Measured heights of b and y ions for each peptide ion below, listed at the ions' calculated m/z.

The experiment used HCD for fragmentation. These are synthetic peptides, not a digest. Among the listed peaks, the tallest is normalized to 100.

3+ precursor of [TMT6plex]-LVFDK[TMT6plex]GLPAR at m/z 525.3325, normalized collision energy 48
* 175.119	100.0 = y1
* 246.156	4.0 = y2
* 343.209	33.0 = y3
* 343.254	72.0 = b1
* 435.790	29.0 = y6++
* 442.323	42.0 = b2
* 456.293	8.0 = y4
* 493.303	3.0 = y7++
* 513.314	15.0 = y5
* 531.342	15.0 = b5++
* 559.852	45.0 = b6++
* 566.837	5.0 = y8++
* 589.391	13.0 = b3
* 616.394	12.0 = b7++
* 700.439	2.0 = b9++
* 704.418	32.0 = b4
* 870.572	4.0 = y6
* 985.599	2.0 = y7
* 1132.668	2.0 = y8

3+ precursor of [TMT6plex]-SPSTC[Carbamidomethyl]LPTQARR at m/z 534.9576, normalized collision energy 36
* 175.119	62.5 = y1
* 201.632	2.3 = y3++
* 265.662	3.4 = y4++
* 316.185	2.3 = y5++
* 317.202	34.1 = b1
* 331.220	5.7 = y2
* 364.712	61.4 = y6++
* 402.257	6.8 = y3
* 421.254	10.2 = y7++
* 501.287	28.4 = b3
* 530.316	8.0 = y4
* 551.793	4.5 = y9++
* 595.309	3.4 = y10++
* 602.335	61.4 = b4
* 631.363	13.6 = y5
* 643.835	56.8 = y11++
* 714.877	35.2 = b11++
* 728.416	70.5 = y6
* 762.365	100.0 = b5
* 841.500	4.5 = y7
* 875.449	33.0 = b6
* 1001.531	3.4 = y8
* 1073.550	2.3 = b8
* 1201.608	1.1 = b9
* 1272.646	2.3 = b10

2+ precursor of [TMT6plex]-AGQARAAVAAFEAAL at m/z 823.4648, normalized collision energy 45
* 132.102	36.0 = y1
* 203.139	25.0 = y2
* 301.207	23.0 = b1
* 358.229	13.0 = b2
* 428.254	27.0 = b7++
* 477.788	46.0 = b8++
* 486.287	43.0 = b3
* 513.306	96.0 = b9++
* 548.825	100.0 = b10++
* 557.324	26.0 = b4
* 622.359	46.0 = b11++
* 686.880	41.0 = b12++
* 713.426	6.0 = b5
* 722.399	3.0 = b13++
* 784.463	3.0 = b6
* 855.500	6.0 = b7
* 954.568	10.0 = b8
* 1025.605	12.0 = b9
* 1096.642	16.0 = b10
* 1243.711	5.0 = b11
* 1372.753	4.0 = b12

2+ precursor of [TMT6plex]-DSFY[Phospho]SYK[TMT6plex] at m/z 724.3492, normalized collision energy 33
* 345.197	100.0 = b1
* 376.276	51.0 = y1
* 432.229	27.0 = b2
* 539.339	15.0 = y2
* 579.298	18.0 = b3
* 626.371	22.0 = y3
* 822.327	12.0 = b4
* 869.401	12.0 = y4
* 909.359	7.0 = b5
* 1016.469	14.0 = y5
* 1072.423	9.0 = b6
* 1103.501	30.0 = y6

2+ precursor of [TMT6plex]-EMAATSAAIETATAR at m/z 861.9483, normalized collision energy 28
* 175.119	40.0 = y1
* 246.156	8.0 = y2
* 347.204	6.0 = y3
* 359.213	100.0 = b1
* 418.241	9.0 = y4
* 490.253	61.0 = b2
* 519.289	53.0 = y5
* 561.290	64.0 = b3
* 632.328	49.0 = b4
* 648.331	13.0 = y6
* 733.375	29.0 = b5
* 761.415	12.0 = y7
* 820.407	18.0 = b6
* 832.452	24.0 = y8
* 891.444	20.0 = b7
* 903.489	17.0 = y9
* 962.481	38.0 = b8
* 990.521	24.0 = y10
* 1075.566	15.0 = b9
* 1091.569	31.0 = y11
* 1162.606	32.0 = y12
* 1204.608	20.0 = b10
* 1233.643	30.0 = y13
* 1305.656	4.0 = b11
* 1364.684	34.0 = y14
* 1477.741	4.0 = b13
* 1548.778	4.0 = b14

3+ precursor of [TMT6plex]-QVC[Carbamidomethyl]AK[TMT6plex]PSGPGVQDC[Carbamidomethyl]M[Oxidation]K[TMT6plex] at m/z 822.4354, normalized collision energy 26
* 358.229	33.0 = b1
* 376.276	10.0 = y1
* 457.297	21.0 = b2
* 463.717	4.0 = y5++
* 523.311	100.0 = y2
* 571.841	4.0 = b6++
* 590.289	15.0 = y8++
* 615.357	28.0 = b7++
* 617.328	11.0 = b3
* 618.799	8.0 = y9++
* 643.868	43.0 = b8++
* 683.342	40.0 = y3
* 688.365	6.0 = b4
* 710.842	18.0 = y11++
* 720.905	10.0 = b10++
* 770.440	52.0 = b11++
* 798.369	13.0 = y4
* 834.469	22.0 = b12++
* 889.471	13.0 = y12++
* 891.982	98.0 = b13++
* 924.989	7.0 = y13++
* 926.427	22.0 = y5
* 971.998	11.0 = b14++
* 1005.005	28.0 = y14++
* 1045.623	17.0 = b5
* 1054.539	43.0 = y15++
* 1179.570	11.0 = y8
* 1236.591	8.0 = y9
* 1286.729	6.0 = b8
* 1323.623	4.0 = y10
* 1420.676	25.0 = y11

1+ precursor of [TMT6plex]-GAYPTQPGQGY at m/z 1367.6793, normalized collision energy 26
* 358.229	5.0 = b2
* 521.235	13.0 = y5
* 521.292	24.0 = b3
* 618.345	2.0 = b4
* 649.294	3.0 = y6
* 719.393	11.0 = b5
* 847.451	100.0 = b6
* 944.504	2.0 = b7
* 1001.525	5.0 = b8
* 1010.458	9.0 = y9
* 1081.495	1.0 = y10
* 1129.584	18.0 = b9
* 1186.605	7.0 = b10

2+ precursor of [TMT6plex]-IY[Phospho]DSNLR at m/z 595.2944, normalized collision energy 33
* 175.119	100.0 = y1
* 288.203	23.0 = y2
* 343.254	22.0 = b1
* 402.246	10.0 = y3
* 489.278	81.0 = y4
* 586.284	10.0 = b2
* 604.305	5.0 = y5
* 701.311	57.0 = b3
* 788.343	7.0 = b4
* 847.335	9.0 = y6
* 902.386	9.0 = b5

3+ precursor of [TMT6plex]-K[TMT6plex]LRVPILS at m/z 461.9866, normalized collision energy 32
* 106.050	15.0 = y1
* 219.134	17.0 = y2
* 294.218	3.0 = b1++
* 350.760	1.0 = b2++
* 428.810	11.0 = b3++
* 429.271	2.0 = y4
* 478.344	5.0 = b4++
* 526.871	10.0 = b5++
* 583.413	100.0 = b6++
* 639.955	20.0 = b7++
* 797.524	2.0 = y7

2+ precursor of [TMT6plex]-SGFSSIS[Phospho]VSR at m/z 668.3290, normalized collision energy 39
* 175.119	100.0 = y1
* 262.151	23.0 = y2
* 317.202	29.0 = b1
* 361.219	15.0 = y3
* 374.224	25.0 = b2
* 521.292	35.0 = b3
* 608.324	39.0 = b4
* 695.356	54.0 = b5
* 808.440	8.0 = b6

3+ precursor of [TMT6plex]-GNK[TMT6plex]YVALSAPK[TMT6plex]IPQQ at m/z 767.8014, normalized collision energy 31
* 147.076	12.8 = y1
* 275.135	4.7 = y2
* 287.192	2.3 = b1
* 372.188	81.4 = y3
* 379.750	8.1 = b3++
* 401.235	2.3 = b2
* 461.282	33.7 = b4++
* 470.295	16.3 = y6++
* 485.272	9.3 = y4
* 505.813	4.7 = y7++
* 510.816	72.1 = b5++
* 546.334	97.7 = b6++
* 602.876	84.9 = b7++
* 605.871	1.2 = y9++
* 646.392	100.0 = b8++
* 681.911	83.8 = b9++
* 730.437	1.2 = b10++
* 842.530	4.7 = y5
* 909.066	26.7 = b11++
* 921.556	4.7 = b4
* 939.582	53.5 = y6
* 965.608	36.1 = b12++
* 1010.620	9.3 = y7
* 1020.624	2.3 = b5
* 1078.164	3.5 = b14++
* 1091.661	4.7 = b6
* 1097.652	15.1 = y8
* 1204.745	3.5 = b7
* 1210.736	4.7 = y9
* 1281.773	5.8 = y10
* 1291.777	4.7 = b8
* 1362.815	7.0 = b9

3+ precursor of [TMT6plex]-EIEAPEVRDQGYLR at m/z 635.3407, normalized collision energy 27
* 175.119	13.0 = y1
* 359.213	6.0 = b1
* 472.297	3.0 = b2
* 503.775	100.0 = y8++
* 508.288	2.0 = y4
* 577.324	4.0 = b8++
* 601.339	18.0 = b3
* 616.823	2.0 = y10++
* 634.838	33.0 = b9++
* 652.341	33.0 = y11++
* 672.377	13.0 = b4
* 698.867	1.0 = b10++
* 716.863	2.0 = y12++
* 727.378	4.0 = b11++
* 751.373	3.0 = y6
* 773.405	5.0 = y13++
* 808.910	10.0 = b12++
* 865.452	10.0 = b13++
* 898.472	19.0 = b6

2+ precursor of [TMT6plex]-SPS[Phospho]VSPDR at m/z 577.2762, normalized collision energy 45
* 175.119	100.0 = y1
* 317.202	46.0 = b1
* 387.199	14.0 = y3
* 474.231	7.0 = y4
* 573.299	7.0 = y5